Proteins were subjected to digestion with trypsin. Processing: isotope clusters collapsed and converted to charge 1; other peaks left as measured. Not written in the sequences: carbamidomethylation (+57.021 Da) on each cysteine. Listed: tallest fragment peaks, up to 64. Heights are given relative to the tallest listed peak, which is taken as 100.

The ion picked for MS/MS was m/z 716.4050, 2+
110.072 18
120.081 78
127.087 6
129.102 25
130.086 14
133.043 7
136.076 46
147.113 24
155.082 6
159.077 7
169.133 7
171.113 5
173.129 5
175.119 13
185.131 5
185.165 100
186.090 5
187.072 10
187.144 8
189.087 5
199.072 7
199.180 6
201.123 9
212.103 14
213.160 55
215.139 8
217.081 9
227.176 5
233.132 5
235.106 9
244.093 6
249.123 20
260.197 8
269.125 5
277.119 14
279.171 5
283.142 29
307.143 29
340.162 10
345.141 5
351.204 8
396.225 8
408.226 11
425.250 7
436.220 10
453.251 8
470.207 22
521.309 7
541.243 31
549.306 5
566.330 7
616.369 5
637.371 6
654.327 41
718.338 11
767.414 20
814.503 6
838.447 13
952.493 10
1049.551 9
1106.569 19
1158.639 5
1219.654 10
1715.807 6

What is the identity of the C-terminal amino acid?
Lysine (K)

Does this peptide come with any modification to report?
No.

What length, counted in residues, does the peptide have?
13 residues.

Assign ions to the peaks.
147.113: y(1)+
307.143: y(2)+
470.207: y(3)+
541.243: y(4)+
654.327: y(5)+
767.414: y(6)+
838.447: y(7)+
952.493: y(8)+
1049.551: y(9)+
1106.569: y(10)+
1219.654: y(11)+
213.160: b(2)+
129.102: y(1)-H2O+
130.086: y(1)-NH3+
185.165: a(2)+
127.087: int. GP-CO
155.082: int. GP
171.113: int. LG
185.131: int. AI
199.180: int. IL-CO
212.103: int. PN
227.176: int. IL
235.106: int. AY
269.125: int. GPN
283.142: int. PNA
340.162: int. GPNA
396.225: int. PNAI
133.043: imm C(cam)
136.076: imm Y

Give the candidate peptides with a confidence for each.
VILGPNAILAYCK (near certain)

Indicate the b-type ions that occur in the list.
b2.

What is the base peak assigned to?
The ion at m/z 185.165 is a(2)+, corresponding to the first 2 residues (VI), charge 1+, minus CO.

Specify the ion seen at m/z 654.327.
That peak, m/z 654.327, is y(5)+: the last 5 residues (LAYCK), charge 1+.

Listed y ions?
y1, y2, y3, y4, y5, y6, y7, y8, y9, y10 and y11.